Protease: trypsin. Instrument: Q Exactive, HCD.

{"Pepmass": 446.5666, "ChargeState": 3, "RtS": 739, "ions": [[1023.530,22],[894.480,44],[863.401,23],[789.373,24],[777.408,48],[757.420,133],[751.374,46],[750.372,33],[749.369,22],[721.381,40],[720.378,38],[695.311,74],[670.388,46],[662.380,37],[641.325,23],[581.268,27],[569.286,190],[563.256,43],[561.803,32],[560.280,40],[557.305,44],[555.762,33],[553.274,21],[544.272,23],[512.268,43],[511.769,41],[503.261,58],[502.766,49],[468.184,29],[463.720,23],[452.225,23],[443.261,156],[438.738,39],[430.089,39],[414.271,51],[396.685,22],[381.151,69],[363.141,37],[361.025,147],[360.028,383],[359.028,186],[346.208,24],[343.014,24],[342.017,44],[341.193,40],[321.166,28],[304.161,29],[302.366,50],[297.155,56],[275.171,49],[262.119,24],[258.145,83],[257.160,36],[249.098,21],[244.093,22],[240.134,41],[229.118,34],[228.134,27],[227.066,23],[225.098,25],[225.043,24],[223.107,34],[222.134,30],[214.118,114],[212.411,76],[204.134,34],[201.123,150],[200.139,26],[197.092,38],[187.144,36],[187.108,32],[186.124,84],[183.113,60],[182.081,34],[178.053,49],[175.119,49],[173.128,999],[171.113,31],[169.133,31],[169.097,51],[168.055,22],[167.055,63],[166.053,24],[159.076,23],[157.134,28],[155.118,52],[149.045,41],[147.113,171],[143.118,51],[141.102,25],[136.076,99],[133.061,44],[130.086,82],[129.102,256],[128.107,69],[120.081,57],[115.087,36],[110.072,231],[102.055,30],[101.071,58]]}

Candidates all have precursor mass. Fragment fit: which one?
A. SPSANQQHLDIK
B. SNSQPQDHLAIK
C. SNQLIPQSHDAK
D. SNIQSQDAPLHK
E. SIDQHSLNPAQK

The answer is E, SIDQHSLNPAQK.

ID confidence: 99%
Fragment annotation:
imm Q 101.071
imm H 110.072
y_1-H2O 129.102
y_1-NH3 130.086
int(PA-CO) 141.102
y_1 147.113
int(PA) 169.097
a_2 173.128
b_2-H2O 183.113
int(LN-CO) 200.139
b_2 201.123
y_4++ 222.134
int(HS) 225.098
int(LN) 228.134
int(ID) 229.118
int(DQ) 244.093
y_2-H2O 257.160
y_2-NH3 258.145
y_2 275.171
int(PAQ) 297.155
y_3 346.208
int(DQH) 381.151
y_8-H2O++ 438.738
y_4 443.261
int(HSLN) 452.225
int(DQHS) 468.184
y_9-H2O++ 502.766
y_9-NH3++ 503.261
y_9++ 511.769
y_9++ iso1 512.268
a_5 553.274
y_5 557.305
y_10-H2O++ 560.280
b_5-H2O 563.256
y_10++ 569.286
b_5 581.268
y_6 670.388
y_7 757.420
y_8 894.480